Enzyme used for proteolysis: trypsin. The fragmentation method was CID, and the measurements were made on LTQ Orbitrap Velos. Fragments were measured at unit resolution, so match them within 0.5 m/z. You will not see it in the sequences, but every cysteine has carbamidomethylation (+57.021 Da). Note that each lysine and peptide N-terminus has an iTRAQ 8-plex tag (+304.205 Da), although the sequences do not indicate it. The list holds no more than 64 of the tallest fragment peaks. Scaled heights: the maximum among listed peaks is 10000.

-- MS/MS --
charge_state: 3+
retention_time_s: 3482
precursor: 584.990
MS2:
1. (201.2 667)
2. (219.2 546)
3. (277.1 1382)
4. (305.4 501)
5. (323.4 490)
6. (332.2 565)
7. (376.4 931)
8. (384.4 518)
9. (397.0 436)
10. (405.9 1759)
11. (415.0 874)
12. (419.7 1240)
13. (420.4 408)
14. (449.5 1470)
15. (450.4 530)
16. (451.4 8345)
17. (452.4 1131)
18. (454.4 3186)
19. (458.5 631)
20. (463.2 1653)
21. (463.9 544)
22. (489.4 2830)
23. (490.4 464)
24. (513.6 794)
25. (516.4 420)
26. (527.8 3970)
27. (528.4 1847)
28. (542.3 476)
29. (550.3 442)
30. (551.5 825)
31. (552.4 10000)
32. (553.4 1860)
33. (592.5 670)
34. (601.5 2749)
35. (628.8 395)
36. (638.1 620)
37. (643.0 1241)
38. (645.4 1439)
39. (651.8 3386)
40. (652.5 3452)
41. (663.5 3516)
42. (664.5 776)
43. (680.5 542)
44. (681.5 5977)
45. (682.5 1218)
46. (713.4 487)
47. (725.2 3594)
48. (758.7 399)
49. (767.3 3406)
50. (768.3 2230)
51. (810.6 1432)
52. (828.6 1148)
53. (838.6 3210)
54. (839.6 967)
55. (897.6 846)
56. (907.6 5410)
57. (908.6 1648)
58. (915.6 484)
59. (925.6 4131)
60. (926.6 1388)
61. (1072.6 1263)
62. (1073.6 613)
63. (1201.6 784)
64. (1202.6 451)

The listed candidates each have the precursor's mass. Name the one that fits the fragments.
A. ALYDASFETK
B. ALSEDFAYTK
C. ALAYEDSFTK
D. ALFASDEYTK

A; ALYDASFETK. Matched b and y ions: 17 for A, 6 for B, 6 for C and 6 for D.

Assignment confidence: very strong
Peak assignments:
552.4 y2
451.4 y1
681.5 y3
907.6 b6-H2O
925.6 b6
663.5 y3-H2O
652.5 b3
651.8 b9++
838.6 b5
454.4 b6-H2O++
489.4 b2
601.5 b8++
553.4 y2 13C
463.2 b6++
908.6 b6-H2O 13C
449.5 y5-H2O++
810.6 y4-H2O
926.6 b6 13C
1072.6 b7
643.0 b9-H2O++
419.7 b5++
682.5 y3 13C
828.6 y4
452.4 y1 13C
839.6 b5 13C
376.4 b1
415.0 y4++
897.6 y5-H2O or a6
551.5 y7++
1201.6 b8
592.5 b8-H2O++
458.5 y5++
1073.6 b7 13C
680.5 y9-H2O++
915.6 y5
542.3 y7-H2O++
490.4 b2 13C
1202.6 b8 13C